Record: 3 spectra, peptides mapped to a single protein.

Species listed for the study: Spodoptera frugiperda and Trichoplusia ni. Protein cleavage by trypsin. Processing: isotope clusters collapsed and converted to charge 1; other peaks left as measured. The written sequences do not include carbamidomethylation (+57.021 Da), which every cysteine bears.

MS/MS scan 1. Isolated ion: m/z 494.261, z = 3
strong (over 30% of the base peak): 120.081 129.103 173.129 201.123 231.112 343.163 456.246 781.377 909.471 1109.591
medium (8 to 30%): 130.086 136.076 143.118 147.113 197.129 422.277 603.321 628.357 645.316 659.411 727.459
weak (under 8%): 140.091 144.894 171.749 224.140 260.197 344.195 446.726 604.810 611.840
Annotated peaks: 120.081 [Imm-F]; 129.103 [y1-H2O]; 130.086 [y1-NH3]; 147.113 [y1]; 173.129 [int. IS-CO]; 201.123 [int. IS]; 231.112 [a2]; 344.195 [a3]; 422.277 [y3]; 446.726 [y7-NH3²⁺]; 603.321 [y10-NH3²⁺]; 611.840 [y10²⁺]; 781.377 [y6]; 909.471 [y7]; 1109.591 [y9]
Peptide: [-17.0265]-QFISIKDEDFKK - 0.99

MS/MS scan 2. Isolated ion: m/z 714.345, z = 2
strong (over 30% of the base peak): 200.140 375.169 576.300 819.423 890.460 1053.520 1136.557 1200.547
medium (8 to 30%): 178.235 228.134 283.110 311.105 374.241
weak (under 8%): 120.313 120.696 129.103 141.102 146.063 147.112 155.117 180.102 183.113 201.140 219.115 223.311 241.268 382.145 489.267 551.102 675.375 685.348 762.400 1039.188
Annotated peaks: 129.103 [y1-H2O]; 147.112 [y1]; 200.140 [a2]; 228.134 [b2]; 283.110 [int. M[+15.9949]Y-CO]; 311.105 [int. M[+15.9949]Y]; 374.241 [y3]; 375.169 [b3]; 382.145 [int. M[+15.9949]YA]; 489.267 [y4]; 576.300 [y5]; 675.375 [y6]; 762.400 [y7]; 819.423 [y8]; 890.460 [y9]; 1053.520 [y10]; 1136.557 [y11-CH4SO]; 1200.547 [y11]
Peptide: NIM[+15.9949]YAGSVSDNIK - 0.99

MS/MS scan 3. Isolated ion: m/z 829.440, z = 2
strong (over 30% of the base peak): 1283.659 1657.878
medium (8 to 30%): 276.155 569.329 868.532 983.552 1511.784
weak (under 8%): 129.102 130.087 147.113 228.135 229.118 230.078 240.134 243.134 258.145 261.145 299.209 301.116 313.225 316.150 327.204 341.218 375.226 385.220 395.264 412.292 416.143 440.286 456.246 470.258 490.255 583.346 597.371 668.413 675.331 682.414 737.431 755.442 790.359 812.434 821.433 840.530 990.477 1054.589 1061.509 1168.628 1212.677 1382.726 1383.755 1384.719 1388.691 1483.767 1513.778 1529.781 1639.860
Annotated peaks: 129.102 [y1-H2O]; 130.087 [y1-NH3]; 147.113 [y1]; 229.118 [int. ID]; 230.078 [int. ND]; 258.145 [y2-H2O]; 276.155 [y2]; 301.116 [int. DAN]; 316.150 [int. SID]; 375.226 [y3]; 385.220 [b3]; 416.143 [int. DAND]; 490.255 [y4]; 597.371 [b5]; 668.413 [b6]; 675.331 [y6]; 737.431 [b7-H2O]; 755.442 [b7]; 790.359 [y7]; 840.530 [a8]; 868.532 [b8]; 983.552 [b9]; 990.477 [y9]; 1054.589 [b10]; 1061.509 [y10]; 1168.628 [b11]; 1283.659 [b12]; 1382.726 [b13]; 1388.691 [y13]; 1483.767 [a14]; 1511.784 [b14]; 1657.878 [precursor]
Peptide: LRDVLASIDANDVEK - 0.99

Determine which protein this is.
Uncharacterized protein LOC113495271 (LOC113495271, A0A7E5VN28, Trichoplusia ni).

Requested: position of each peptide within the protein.
QFISIKDEDFKK (18-29), NIMYAGSVSDNIK (58-70), LRDVLASIDANDVEK (352-366).

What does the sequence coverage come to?
That is 40 of 496 residues, so 8%.